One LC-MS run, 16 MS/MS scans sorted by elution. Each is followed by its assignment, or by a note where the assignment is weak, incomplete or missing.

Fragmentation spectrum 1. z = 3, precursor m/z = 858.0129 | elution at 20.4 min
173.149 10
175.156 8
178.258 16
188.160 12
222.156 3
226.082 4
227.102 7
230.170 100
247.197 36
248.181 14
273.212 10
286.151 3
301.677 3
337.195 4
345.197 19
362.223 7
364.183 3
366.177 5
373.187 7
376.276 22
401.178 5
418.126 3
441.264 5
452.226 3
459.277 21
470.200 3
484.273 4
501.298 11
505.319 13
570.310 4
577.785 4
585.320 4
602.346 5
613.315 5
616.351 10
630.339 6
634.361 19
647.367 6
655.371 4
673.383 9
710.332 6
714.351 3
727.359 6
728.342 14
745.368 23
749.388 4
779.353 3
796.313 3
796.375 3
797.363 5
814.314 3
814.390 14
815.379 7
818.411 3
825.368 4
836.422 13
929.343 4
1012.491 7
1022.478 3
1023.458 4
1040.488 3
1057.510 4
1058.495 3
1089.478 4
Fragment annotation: 376.276 (y1 +K[+229.1629]), 505.319 (y2 +E), 634.361 (y3 +E), 749.388 (y4 +D), 836.422 (y5 +S), 345.197 (b1 +[+229.1629]-D), 501.298 (b2 +R), 630.339 (b3 +E), 745.368 (b4 +D), 373.187 (b4 2+), 616.351 (y3-H2O), 818.411 (y5-H2O), 484.273 (b2-NH3), 613.315 (b3-NH3), 727.359 (b4-H2O), 728.342 (b4-NH3), 364.183 (b4-H2O 2+), 814.390 (b5-H3PO4), 1040.488 (b7-H3PO4), 602.346 (a3), 401.178 (RED internal), 230.170 (whole tag)
Peptide matches:
1) [+229.1629]-DREDS[+79.9663]PERC[+57.0215]S[+79.9663]DSDEEK[+229.1629] (leaning)
2) [+229.1629]-DREDSPERC[+57.0215]S[+79.9663]DS[+79.9663]DEEK[+229.1629] (doubtful)
3) [+229.1629]-DREDS[+79.9663]PERC[+57.0215]SDS[+79.9663]DEEK[+229.1629] (doubtful)
The fragments leave the site open.
Observed mass: 2571.017 Da

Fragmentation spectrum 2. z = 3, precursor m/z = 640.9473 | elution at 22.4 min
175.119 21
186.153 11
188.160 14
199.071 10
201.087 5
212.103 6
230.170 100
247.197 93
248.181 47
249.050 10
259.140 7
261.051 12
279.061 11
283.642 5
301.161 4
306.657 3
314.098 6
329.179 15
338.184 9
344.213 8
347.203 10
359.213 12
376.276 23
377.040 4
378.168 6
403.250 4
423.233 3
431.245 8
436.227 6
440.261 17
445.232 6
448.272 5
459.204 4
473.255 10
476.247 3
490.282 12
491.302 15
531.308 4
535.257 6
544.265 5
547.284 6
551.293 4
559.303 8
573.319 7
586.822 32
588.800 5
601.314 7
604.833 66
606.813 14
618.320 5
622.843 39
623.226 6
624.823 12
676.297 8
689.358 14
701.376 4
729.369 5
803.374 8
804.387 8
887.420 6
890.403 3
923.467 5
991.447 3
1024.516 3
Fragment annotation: 376.276 (y1 +K[+229.1629]), 491.302 (y2 +D), 344.213 (b1 +[+229.1629]-N), 431.245 (b2 +S), 559.303 (b3 +Q), 803.374 (b5 +ED), 890.403 (b6 +S), 804.387 (y5-H3PO4), 403.250 (a2), 531.308 (a3), 230.170 (whole tag)
Peptide matches:
1) [+229.1629]-NSQEDSEDS[+79.9663]EDK[+229.1629] (fairly confident)
Calculated mass: 1919.8039 Da | Precursor mass error: +8.4 ppm | Backbone bonds with an ion: 7 of 11 | Observed mass: 1919.820 Da

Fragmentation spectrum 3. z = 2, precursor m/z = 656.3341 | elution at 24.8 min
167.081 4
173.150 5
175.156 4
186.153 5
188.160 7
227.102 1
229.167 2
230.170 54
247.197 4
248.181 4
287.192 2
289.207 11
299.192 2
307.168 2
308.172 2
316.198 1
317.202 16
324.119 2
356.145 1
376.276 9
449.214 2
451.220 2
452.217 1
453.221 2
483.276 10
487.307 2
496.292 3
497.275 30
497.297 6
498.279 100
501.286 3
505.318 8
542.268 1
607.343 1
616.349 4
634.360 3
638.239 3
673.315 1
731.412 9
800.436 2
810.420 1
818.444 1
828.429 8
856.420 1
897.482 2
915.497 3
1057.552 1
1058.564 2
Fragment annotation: 376.276 (y1 +K[+229.1629]), 505.318 (y2 +E), 634.360 (y3 +E), 731.412 (y4 +P), 818.444 (y5 +S), 915.497 (y6 +P), 487.307 (y2-H2O), 616.349 (y3-H2O), 800.436 (y5-H2O), 897.482 (y6-H2O), 483.276 (b3-H3PO4), 607.343 (precursor-H3PO4 2+), 230.170 (whole tag)
Peptide matches:
1) [+229.1629]-S[+79.9663]PSPEEK[+229.1629] (leaning)
2) [+229.1629]-SPS[+79.9663]PEEK[+229.1629] (doubtful)
The fragments leave the site open.
Observed mass: 1310.654 Da

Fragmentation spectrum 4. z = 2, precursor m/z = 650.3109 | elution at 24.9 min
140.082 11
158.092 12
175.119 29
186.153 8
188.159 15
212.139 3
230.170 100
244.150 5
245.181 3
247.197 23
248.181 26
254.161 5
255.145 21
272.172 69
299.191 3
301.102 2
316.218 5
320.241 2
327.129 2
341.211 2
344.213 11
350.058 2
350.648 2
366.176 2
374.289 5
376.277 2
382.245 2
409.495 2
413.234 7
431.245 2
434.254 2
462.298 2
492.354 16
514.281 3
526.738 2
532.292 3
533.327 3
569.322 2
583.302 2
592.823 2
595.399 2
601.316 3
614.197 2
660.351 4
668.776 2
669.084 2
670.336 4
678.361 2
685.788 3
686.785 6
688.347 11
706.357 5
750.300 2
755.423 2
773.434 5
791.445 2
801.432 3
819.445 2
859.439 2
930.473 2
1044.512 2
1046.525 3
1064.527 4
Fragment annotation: 175.119 (y1 +R), 272.172 (y2 +P), 344.213 (b1 +[+229.1629]-N), 431.245 (b2 +S), 532.292 (b3 +T), 158.092 (y1-NH3), 254.161 (y2-H2O), 255.145 (y2-NH3), 413.234 (b2-H2O), 514.281 (b3-H2O), 688.347 (b5-H3PO4), 801.432 (b6-H3PO4), 930.473 (b7-H3PO4), 316.218 (a1), 230.170 (whole tag)
Peptide matches:
1) [+229.1629]-NSTS[+79.9663]SIEPR (tentative)
2) [+229.1629]-NSTSS[+79.9663]IEPR (doubtful)
The fragments leave the site open.
Observed mass: 1298.607 Da

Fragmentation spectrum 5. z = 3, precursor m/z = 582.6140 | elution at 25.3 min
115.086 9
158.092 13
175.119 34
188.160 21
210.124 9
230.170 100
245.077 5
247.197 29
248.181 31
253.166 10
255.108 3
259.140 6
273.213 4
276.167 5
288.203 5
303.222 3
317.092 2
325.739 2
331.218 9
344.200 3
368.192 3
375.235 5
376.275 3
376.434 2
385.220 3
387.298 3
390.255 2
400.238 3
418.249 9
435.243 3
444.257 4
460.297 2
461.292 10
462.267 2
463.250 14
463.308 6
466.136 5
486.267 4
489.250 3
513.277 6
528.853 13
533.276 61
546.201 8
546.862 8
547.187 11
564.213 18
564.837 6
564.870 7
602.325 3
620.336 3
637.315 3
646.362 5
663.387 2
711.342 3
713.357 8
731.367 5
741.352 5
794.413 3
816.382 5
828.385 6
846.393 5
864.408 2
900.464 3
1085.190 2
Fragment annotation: 175.119 (y1 +R), 276.167 (y2 +T), 375.235 (y3 +V), 462.267 (y4 +S), 331.218 (b1 +[+229.1629]-T), 418.249 (b2 +S), 533.276 (b3 +D), 646.362 (b4 +L), 158.092 (y1-NH3), 259.140 (y2-NH3), 444.257 (y4-H2O), 602.325 (y6-H3PO4), 731.367 (y7-H3PO4), 846.393 (y8-H3PO4), 400.238 (b2-H2O), 900.464 (b6-NH3), 637.315 (b10-H3PO4 2+), 303.222 (a1), 390.255 (a2), 385.220 (DLR internal), 230.170 (whole tag)
Peptide matches:
1) [+229.1629]-TSDLRDEAS[+79.9663]SVTR (tentative)
2) [+229.1629]-TSDLRDEASS[+79.9663]VTR (tentative)
The fragments leave the site open.
Observed mass: 1744.820 Da

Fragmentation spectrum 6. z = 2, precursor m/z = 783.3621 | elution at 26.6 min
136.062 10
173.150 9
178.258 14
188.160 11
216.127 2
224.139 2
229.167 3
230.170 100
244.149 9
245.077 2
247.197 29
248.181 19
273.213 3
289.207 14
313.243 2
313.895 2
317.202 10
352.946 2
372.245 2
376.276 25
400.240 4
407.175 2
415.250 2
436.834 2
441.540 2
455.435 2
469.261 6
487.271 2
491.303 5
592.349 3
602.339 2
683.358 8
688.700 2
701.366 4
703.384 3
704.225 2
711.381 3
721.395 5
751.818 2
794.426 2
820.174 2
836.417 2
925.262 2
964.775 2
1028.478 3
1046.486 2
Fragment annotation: 376.276 (y1 +K[+229.1629]), 491.303 (y2 +D), 592.349 (y3 +T), 721.395 (y4 +E), 836.417 (y5 +D), 317.202 (b1 +[+229.1629]-S), 703.384 (y4-H2O), 400.240 (b2-CH4SO), 289.207 (a1), 230.170 (whole tag)
Peptide matches:
1) [+229.1629]-SM[+15.9949]S[+79.9663]VDETDK[+229.1629] (fairly confident)
Calculated mass: 1564.7098 Da | Precursor mass error: -0.1 ppm | Backbone bonds with an ion: 6 of 8 | Observed mass: 1564.710 Da

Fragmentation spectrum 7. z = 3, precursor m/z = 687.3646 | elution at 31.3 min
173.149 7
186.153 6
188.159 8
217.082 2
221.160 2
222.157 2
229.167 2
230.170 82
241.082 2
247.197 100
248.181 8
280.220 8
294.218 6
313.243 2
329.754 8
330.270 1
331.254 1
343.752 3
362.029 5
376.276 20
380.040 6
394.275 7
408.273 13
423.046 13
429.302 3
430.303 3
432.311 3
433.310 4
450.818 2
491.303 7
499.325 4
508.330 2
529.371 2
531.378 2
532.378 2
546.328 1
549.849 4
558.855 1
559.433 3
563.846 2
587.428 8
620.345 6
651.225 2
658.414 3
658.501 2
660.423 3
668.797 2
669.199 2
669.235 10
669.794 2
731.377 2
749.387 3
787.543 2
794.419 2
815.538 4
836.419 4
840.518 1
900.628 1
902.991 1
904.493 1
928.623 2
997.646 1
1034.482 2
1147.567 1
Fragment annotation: 376.276 (y1 +K[+229.1629]), 491.303 (y2 +D), 620.345 (y3 +E), 749.387 (y4 +E), 836.419 (y5 +S), 587.428 (b1 +[+229.1629]-K[+229.1629]), 294.218 (b1 2+), 343.752 (b2 2+ +V), 815.538 (b3 +E), 408.273 (b3 2+), 928.623 (b4 +L), 731.377 (y4-H2O), 1034.482 (y7-H3PO4), 1147.567 (y8-H3PO4), 997.646 (b5-H3PO4), 499.325 (b5-H3PO4 2+), 563.846 (b6-H3PO4 2+), 559.433 (a1), 658.501 (a2), 787.543 (a3), 900.628 (a4), 230.170 (whole tag)
Peptide matches:
1) [+229.1629]-K[+229.1629]VELS[+79.9663]ESEEDK[+229.1629] (confident)
Calculated mass: 2059.0695 Da | Precursor mass error: +1.2 ppm | Backbone bonds with an ion: 9 of 10 | Observed mass: 2059.072 Da

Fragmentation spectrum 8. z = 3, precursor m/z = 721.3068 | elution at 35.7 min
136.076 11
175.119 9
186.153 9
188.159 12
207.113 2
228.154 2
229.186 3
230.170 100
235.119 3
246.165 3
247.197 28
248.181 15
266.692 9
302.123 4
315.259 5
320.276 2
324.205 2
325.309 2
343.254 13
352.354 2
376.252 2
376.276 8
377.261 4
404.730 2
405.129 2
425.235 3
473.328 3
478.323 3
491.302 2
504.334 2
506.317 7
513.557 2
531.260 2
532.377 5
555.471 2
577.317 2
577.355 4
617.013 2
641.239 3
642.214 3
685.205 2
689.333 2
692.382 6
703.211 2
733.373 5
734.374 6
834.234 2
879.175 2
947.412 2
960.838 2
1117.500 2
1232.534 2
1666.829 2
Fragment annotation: 175.119 (y1 +R), 532.377 (y2 +K[+229.1629]), 266.692 (y2 2+), 324.205 (y3 2+ +D), 425.235 (y5 2+ +DS), 343.254 (b1 +[+229.1629]-L), 506.317 (b2 +Y), 577.355 (b3 +A), 692.382 (b4 +D), 315.259 (a1), 478.323 (a2), 136.076 (immonium Y), 230.170 (whole tag)
Peptide matches:
1) [+229.1629]-LYADS[+79.9663]DS[+79.9663]GDDSDK[+229.1629]R (fairly confident)
2) [+229.1629]-LYADS[+79.9663]DSGDDS[+79.9663]DK[+229.1629]R (doubtful)
3) [+229.1629]-LYADSDS[+79.9663]GDDS[+79.9663]DK[+229.1629]R (doubtful)
The fragments leave the site open.
Calculated mass: 2160.9019 Da | Precursor mass error: -1.6 ppm | Backbone bonds with an ion: 8 of 13 | Observed mass: 2160.899 Da

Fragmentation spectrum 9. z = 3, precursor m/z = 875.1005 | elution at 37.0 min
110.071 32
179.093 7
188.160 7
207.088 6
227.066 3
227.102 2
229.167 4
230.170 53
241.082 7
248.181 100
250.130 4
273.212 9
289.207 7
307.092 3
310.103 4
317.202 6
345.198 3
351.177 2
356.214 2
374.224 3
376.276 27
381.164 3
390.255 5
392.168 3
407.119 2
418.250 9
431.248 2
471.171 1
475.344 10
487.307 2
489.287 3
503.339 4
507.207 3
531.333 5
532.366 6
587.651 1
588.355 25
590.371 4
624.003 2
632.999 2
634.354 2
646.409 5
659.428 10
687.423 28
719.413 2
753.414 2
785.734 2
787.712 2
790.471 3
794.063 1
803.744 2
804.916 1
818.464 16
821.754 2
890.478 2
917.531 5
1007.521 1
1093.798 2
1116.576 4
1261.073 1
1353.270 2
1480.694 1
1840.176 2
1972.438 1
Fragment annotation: 376.276 (y1 +K[+229.1629]), 475.344 (y2 +V), 532.366 (y3 +G), 646.409 (y4 +N), 890.478 (y6 +ED), 1116.576 (y8 +PE), 317.202 (b1 +[+229.1629]-S), 418.250 (b2 +T), 531.333 (b3 +I), 588.355 (b4 +G), 687.423 (b5 +V), 818.464 (b6 +M), 917.531 (b7 +V), 289.207 (a1), 390.255 (a2), 503.339 (a3), 659.428 (a5), 790.471 (a6), 227.102 (PE internal), 471.171 (PEED internal), 110.071 (immonium H), 230.170 (whole tag)
Peptide matches:
1) [+229.1629]-STIGVMVTAS[+79.9663]HNPEEDNGVK[+229.1629] (leaning)
2) [+229.1629]-STIGVMVT[+79.9663]ASHNPEEDNGVK[+229.1629] (doubtful)
The fragments leave the site open.
Observed mass: 2622.280 Da

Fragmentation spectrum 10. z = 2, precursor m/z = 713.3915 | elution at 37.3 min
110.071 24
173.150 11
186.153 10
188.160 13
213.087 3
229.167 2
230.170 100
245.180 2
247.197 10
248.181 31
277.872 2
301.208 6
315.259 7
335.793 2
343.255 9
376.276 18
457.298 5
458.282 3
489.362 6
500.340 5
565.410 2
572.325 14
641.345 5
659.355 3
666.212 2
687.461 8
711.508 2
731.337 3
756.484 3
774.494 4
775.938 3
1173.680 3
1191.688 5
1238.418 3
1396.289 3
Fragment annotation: 376.276 (y1 +K[+229.1629]), 489.362 (y2 +L), 687.461 (y4 +PT), 343.255 (b1 +[+229.1629]-L), 457.298 (b2 +N), 572.325 (b3 +D), 756.484 (y5-H3PO4), 641.345 (b4-H3PO4), 315.259 (a1), 230.170 (whole tag)
Peptide matches:
1) [+229.1629]-LNDS[+79.9663]PTLK[+229.1629] (fairly confident)
Calculated mass: 1424.7682 Da | Precursor mass error: +0.2 ppm | Backbone bonds with an ion: 6 of 7 | Observed mass: 1424.768 Da

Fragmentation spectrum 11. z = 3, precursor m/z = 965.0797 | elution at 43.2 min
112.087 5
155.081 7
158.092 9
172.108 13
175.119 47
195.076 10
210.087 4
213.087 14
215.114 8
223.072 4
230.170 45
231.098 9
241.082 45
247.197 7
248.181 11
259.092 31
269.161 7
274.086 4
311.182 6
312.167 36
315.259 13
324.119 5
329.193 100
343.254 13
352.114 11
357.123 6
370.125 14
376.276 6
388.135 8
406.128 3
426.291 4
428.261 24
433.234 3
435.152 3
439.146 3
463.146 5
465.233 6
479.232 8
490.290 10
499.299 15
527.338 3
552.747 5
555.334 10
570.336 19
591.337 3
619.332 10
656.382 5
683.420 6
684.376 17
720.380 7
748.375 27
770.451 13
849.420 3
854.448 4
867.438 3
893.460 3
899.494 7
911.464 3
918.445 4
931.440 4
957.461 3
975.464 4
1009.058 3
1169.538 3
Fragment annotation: 175.119 (y1 +R), 329.193 (y3 +PG), 428.261 (y4 +V), 499.299 (y5 +A), 570.336 (y6 +A), 683.420 (y7 +I), 770.451 (y8 +S), 899.494 (y9 +E), 343.254 (b1 +[+229.1629]-I), 490.290 (b2 +M[+15.9949]), 619.332 (b3 +E), 748.375 (b4 +E), 849.420 (b5 +T), 158.092 (y1-NH3), 215.114 (y2-NH3), 311.182 (y3-H2O), 312.167 (y3-NH3), 426.291 (b2-CH4SO), 555.334 (b3-CH4SO), 684.376 (b4-CH4SO), 918.445 (b6-H3PO4), 975.464 (b7-H3PO4), 315.259 (a1), 591.337 (a3), 720.380 (a4), 155.081 (PG internal), 213.087 (ET-H2O internal), 231.098 (ET internal), 241.082 (EE-H2O internal), 259.092 (EE internal), 370.125 (EEE-H2O internal), 388.135 (EEE internal), 406.128 (M[+15.9949]EE internal), 463.146 (GM[+15.9949]EE internal), 112.087 (immonium R-NH3), 230.170 (whole tag)
Peptide matches:
1) [+229.1629]-IM[+15.9949]EETS[+79.9663]GM[+15.9949]EEEEEEESIAAVPGR (fairly confident)
2) [+229.1629]-IM[+15.9949]EET[+79.9663]SGM[+15.9949]EEEEEEESIAAVPGR (doubtful)
The fragments leave the site open.
Calculated mass: 2892.2133 Da | Precursor mass error: +1.4 ppm | Backbone bonds with an ion: 13 of 22 | Observed mass: 2892.217 Da

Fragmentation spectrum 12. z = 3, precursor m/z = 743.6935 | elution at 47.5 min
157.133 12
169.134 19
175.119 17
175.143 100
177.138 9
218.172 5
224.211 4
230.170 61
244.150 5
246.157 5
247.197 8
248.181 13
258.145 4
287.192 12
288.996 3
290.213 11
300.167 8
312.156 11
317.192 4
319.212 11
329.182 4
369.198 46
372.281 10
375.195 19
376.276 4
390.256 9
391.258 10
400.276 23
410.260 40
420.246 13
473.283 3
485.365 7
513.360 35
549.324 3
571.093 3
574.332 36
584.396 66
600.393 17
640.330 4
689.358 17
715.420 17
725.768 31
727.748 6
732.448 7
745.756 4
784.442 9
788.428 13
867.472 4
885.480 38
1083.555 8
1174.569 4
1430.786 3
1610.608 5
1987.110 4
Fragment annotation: 175.119 (y1 +R), 246.157 (y2 +A), 317.192 (y3 +A), 473.283 (y5 +GV), 574.332 (y6 +T), 689.358 (y7 +D), 788.428 (y8 +V), 885.480 (y9 +P), 287.192 (b1 +[+229.1629]-G), 400.276 (b2 +L), 513.360 (b3 +L), 600.393 (b4 +S), 715.420 (b5 +D), 300.167 (y3-NH3), 867.472 (y9-H2O), 784.442 (b6-H3PO4), 372.281 (a2), 485.365 (a3), 258.145 (TGV internal), 312.156 (DVP internal), 329.182 (TGVA internal), 230.170 (whole tag)
Peptide matches:
1) [+229.1629]-GLLSDS[+79.9663]M[+15.9949]TDVPVDTGVAAR (leaning)
2) [+229.1629]-GLLSDSM[+15.9949]T[+79.9663]DVPVDTGVAAR (doubtful)
The fragments leave the site open.
Observed mass: 2228.059 Da

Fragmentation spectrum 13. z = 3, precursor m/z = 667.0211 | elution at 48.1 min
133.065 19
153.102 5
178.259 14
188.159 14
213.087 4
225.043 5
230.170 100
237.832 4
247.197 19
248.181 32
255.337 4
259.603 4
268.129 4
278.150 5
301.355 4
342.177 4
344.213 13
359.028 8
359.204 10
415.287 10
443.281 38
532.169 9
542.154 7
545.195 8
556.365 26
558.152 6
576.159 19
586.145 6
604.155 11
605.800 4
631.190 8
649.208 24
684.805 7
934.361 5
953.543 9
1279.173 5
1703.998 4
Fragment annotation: 359.204 (y3 +PSR), 953.543 (y9), 344.213 (b1 +[+229.1629]-N), 443.281 (b2 +V), 556.365 (b3 +I), 342.177 (y3-NH3), 415.287 (a2), 230.170 (whole tag)
Peptide matches:
1) [+229.1629]-NVIPDT[+79.9663]PPSTPLVPSR (fairly confident)
Calculated mass: 1998.0390 Da | Precursor mass error: +1.2 ppm | Backbone bonds with an ion: 5 of 15 | Observed mass: 1998.041 Da

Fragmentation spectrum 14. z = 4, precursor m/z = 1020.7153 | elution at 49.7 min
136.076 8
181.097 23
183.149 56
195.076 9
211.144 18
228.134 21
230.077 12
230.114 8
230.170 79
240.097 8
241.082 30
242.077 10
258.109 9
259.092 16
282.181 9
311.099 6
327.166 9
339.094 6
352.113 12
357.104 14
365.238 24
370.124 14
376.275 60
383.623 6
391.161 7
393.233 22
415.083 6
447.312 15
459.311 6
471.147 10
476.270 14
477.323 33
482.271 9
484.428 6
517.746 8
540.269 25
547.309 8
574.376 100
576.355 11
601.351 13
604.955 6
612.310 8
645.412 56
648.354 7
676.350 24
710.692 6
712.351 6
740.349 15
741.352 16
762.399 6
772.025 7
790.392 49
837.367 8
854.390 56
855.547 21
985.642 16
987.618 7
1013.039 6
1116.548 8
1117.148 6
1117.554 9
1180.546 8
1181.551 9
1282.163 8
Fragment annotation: 376.275 (y1 +K[+229.1629]), 477.323 (y2 +T), 574.376 (y3 +P), 645.412 (y4 +A), 855.547 (y6 +PI), 393.233 (b1 +[+229.1629]-Y), 540.269 (b2 +M[+15.9949]), 740.349 (b4 +AE), 854.390 (b5 +N), 1180.546 (b9), 459.311 (y2-H2O), 476.270 (b2-CH4SO), 547.309 (b3-CH4SO), 676.350 (b4-CH4SO), 790.392 (b5-CH4SO), 837.367 (b5-NH3), 1116.548 (b9-CH4SO), 365.238 (a1), 712.351 (a4), 228.134 (AGV internal), 230.114 (TAG internal), 282.181 (PIA internal), 327.166 (PTAG internal), 136.076 (immonium Y), 230.170 (whole tag), 1117.554 (b9-CH4SO iso1), 1181.551 (b9 iso1)
Peptide matches:
1) [+229.1629]-YM[+15.9949]AENPTAGVVQEEEEDNLEYDS[+79.9663]DGNPIAPTK[+229.1629] (tentative)
2) [+229.1629]-YM[+15.9949]AENPTAGVVQEEEEDNLEY[+79.9663]DSDGNPIAPTK[+229.1629] (doubtful)
3) [+229.1629]-YM[+15.9949]AENPT[+79.9663]AGVVQEEEEDNLEYDSDGNPIAPTK[+229.1629] (doubtful)
The fragments leave the site open.
Observed mass: 4078.832 Da

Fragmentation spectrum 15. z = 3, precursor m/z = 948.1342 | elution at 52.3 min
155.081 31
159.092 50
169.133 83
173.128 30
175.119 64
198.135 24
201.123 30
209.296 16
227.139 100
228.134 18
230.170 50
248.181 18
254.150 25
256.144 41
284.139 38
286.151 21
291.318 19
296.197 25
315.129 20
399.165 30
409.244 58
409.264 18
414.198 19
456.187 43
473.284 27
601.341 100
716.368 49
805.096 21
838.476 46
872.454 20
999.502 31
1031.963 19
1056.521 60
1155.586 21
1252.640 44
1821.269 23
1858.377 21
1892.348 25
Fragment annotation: 175.119 (y1 +R), 473.284 (y4 +AVQ), 601.341 (y5 +Q), 716.368 (y6 +D), 999.502 (y8 +PW), 1056.521 (y9 +G), 1155.586 (y10 +V), 1252.640 (y11 +P), 227.139 (b2 +[+42.0106]-AL), 286.151 (y2-NH3), 409.244 (b4-H3PO4), 838.476 (b8-H3PO4), 155.081 (PG internal), 228.134 (VQ internal), 254.150 (PVG internal), 256.144 (PW-CO internal), 284.139 (PW internal), 315.129 (DQA internal), 399.165 (PWD internal), 414.198 (DQAV internal), 456.187 (GPWD internal), 159.092 (immonium W)
Peptide matches:
1) [+42.0106]-ALVT[+79.9663]VSRSPPGSGASTPVGPWDQAVQR (tentative)
2) [+42.0106]-ALVTVSRS[+79.9663]PPGSGASTPVGPWDQAVQR (doubtful)
3) [+42.0106]-ALVTVS[+79.9663]RSPPGSGASTPVGPWDQAVQR (doubtful)
The fragments leave the site open.
Observed mass: 2841.381 Da

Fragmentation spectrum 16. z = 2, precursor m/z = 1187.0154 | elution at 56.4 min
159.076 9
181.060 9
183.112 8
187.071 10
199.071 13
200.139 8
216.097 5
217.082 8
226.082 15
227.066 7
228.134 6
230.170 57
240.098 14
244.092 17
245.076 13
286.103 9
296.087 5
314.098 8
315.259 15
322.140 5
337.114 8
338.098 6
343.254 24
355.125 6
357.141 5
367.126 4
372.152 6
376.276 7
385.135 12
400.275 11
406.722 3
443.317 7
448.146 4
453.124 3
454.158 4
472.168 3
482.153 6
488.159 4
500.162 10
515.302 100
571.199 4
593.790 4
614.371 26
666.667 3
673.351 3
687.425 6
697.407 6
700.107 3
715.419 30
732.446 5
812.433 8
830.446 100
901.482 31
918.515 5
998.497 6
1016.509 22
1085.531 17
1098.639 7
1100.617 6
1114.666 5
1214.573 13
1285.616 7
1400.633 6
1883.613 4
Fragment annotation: 343.254 (b1 +[+229.1629]-L), 400.275 (b2 +G), 515.302 (b3 +D), 614.371 (b4 +V), 715.419 (b5 +T), 830.446 (b6 +D), 901.482 (b7 +A), 1016.509 (b8 +D), 697.407 (b5-H2O), 812.433 (b6-H2O), 998.497 (b8-H2O), 1085.531 (b9-H3PO4), 1214.573 (b10-H3PO4), 1285.616 (b11-H3PO4), 1400.633 (b12-H3PO4), 315.259 (a1), 687.425 (a5), 159.076 (SA internal), 187.071 (DA internal), 199.071 (TD-H2O internal), 200.139 (QV-CO internal), 216.097 (EN-CO internal), 217.082 (TD internal), 226.082 (EN-H2O internal), 227.066 (DE-H2O internal), 228.134 (QV internal), 244.092 (EN internal), 245.076 (DE internal), 372.152 (NEQ internal), 488.159 (DENE internal), 230.170 (whole tag)
Peptide matches:
1) [+229.1629]-LGDVTDADS[+79.9663]EADENEQVSAV (confident)
Calculated mass: 2372.0107 Da | Precursor mass error: +2.3 ppm | Backbone bonds with an ion: 8 of 19 | Observed mass: 2372.016 Da

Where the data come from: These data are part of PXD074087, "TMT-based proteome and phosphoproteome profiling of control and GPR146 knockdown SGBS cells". Species of origin: Homo sapiens. The study asks how the orphan receptor GPR146 shapes protein abundance and phosphorylation signalling in human SGBS preadipocytes. Control and GPR146 knockdown cells (three replicates each) were multiplexed with TMT6plex and analysed as total proteome input and as TiO2-enriched phosphopeptides, each fractionated by high-pH reversed phase. Sample details: strain: SGBS; material: preadipocyte cells; extract: TiO2-enriched phosphopeptides; multiplexed conditions: control and GPR146 knockdown, 3 replicates each. Proteins were digested with trypsin. The fragmentation method was HCD, and the measurements were made on Orbitrap Fusion Lumos.